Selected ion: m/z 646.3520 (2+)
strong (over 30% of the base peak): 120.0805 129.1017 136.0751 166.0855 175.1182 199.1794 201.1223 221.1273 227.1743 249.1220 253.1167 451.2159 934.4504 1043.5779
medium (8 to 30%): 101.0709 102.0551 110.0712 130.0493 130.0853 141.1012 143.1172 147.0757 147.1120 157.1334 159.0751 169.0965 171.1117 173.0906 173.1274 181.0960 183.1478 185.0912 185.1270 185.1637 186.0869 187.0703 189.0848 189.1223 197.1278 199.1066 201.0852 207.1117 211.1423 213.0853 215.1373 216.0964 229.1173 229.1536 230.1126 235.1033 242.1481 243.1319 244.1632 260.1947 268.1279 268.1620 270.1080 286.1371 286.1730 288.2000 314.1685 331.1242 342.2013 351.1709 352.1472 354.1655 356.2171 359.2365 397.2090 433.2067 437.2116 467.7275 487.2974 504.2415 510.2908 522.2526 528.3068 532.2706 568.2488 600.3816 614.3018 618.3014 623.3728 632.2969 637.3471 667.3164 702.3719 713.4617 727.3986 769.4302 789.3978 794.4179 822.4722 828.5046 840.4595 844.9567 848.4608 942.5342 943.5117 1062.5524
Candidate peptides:
1) TFTNDLIQAIR	confident, 99%
Chemical formula: C57H94N16O18
Monoisotopic mass: 1290.6932 Da
Precursor mass error: -2.9 ppm
Observed mass: 1290.689 Da
Assigned peaks: y(1) = 175.1182 | y(2) = 288.2000 | y(3) = 359.2365 | y(4) = 487.2974 | y(5) = 600.3816 | y(6) = 713.4617 | y(8) = 942.5342 | y(9) = 1043.5779 | b(2) = 249.1220 | a(2) = 221.1273 | p-H2O(2+) = 637.3471 | internal TND = 331.1242 | internal DLI = 342.2013 | Q immonium = 101.0709 | F immonium = 120.0805

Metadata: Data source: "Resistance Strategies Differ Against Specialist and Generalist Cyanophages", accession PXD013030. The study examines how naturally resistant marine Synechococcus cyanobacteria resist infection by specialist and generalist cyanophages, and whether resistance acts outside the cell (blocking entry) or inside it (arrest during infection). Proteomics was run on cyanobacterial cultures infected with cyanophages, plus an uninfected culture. Sample conditions: organism: Synechococcus; treatment: cyanophage infection. Proteins were subjected to digestion with trypsin. Mass spectrometer Q Exactive, fragmentation HCD.